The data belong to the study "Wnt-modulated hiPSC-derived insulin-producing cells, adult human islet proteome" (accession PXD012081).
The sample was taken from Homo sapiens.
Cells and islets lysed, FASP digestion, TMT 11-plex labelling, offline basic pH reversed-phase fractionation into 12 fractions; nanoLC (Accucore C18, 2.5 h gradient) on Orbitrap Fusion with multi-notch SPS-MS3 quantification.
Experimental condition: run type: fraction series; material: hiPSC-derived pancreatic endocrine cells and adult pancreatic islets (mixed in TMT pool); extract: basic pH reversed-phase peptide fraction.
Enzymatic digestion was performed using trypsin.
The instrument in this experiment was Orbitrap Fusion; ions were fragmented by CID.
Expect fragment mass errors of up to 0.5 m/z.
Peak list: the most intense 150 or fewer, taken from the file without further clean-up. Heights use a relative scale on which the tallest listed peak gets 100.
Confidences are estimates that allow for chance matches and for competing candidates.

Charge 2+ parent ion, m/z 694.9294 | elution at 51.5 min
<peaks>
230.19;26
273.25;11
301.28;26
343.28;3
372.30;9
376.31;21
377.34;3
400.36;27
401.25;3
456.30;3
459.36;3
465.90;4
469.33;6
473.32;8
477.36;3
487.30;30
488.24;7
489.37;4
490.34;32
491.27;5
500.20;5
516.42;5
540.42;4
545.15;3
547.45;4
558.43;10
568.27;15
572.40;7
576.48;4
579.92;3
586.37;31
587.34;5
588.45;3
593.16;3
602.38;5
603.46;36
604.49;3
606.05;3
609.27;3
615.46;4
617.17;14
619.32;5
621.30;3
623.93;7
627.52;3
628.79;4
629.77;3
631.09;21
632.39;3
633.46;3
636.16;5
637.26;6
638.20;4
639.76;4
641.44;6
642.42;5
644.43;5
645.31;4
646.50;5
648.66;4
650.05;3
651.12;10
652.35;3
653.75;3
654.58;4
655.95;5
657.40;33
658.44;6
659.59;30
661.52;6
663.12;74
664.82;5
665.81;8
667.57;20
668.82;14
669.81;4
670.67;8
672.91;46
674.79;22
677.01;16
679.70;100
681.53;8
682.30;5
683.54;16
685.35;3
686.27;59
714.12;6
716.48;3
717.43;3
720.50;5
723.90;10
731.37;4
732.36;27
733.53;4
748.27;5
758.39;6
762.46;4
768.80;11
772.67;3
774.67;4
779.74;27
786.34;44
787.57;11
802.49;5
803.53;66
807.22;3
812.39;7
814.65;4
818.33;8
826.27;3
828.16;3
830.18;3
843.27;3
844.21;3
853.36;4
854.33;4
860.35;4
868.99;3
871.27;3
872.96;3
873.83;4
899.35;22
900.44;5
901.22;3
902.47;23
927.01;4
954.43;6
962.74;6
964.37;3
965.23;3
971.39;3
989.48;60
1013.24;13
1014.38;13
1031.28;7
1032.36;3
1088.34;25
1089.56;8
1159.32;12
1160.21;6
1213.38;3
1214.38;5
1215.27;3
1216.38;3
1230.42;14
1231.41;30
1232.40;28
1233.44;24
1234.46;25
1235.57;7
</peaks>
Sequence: [+229.1629]-AVSVAEINK[+229.1629]
Probability: 0.99
PTMs: a TMT 6/10/11-plex tag on the N-terminus and a TMT 6/10/11-plex tag on K9
Chemical formula: C56[13C]8H111N13[15N]2O18
Calculated monoisotopic mass: 1387.8441 Da
Error: +0.1 ppm
Backbone bonds with an ion: 8 of 8
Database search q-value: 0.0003
Organism: Homo sapiens
Matched peaks: a1 = 273.25; b1 = 301.28; a2 = 372.30; y1 = 376.31; y1 isotope = 377.34; b2 = 400.36; b2 isotope = 401.25; a3 = 459.36; b3-H2O = 469.33; y2-NH3 = 473.32; b3 = 487.30; b3 isotope = 488.24; y2 = 490.34; y2 isotope = 491.27; b4-H2O = 568.27; b4 = 586.37; b4 isotope = 587.34; y3 = 603.46; y3 isotope = 604.49; b5 = 657.40; b5 isotope = 658.44; parent-H2O 2+ = 686.27; y4 = 732.36; y4 isotope = 733.53; b6 = 786.34; y5 = 803.53; b7 = 899.35; b7 isotope = 900.44; y6 = 902.47; y7 = 989.48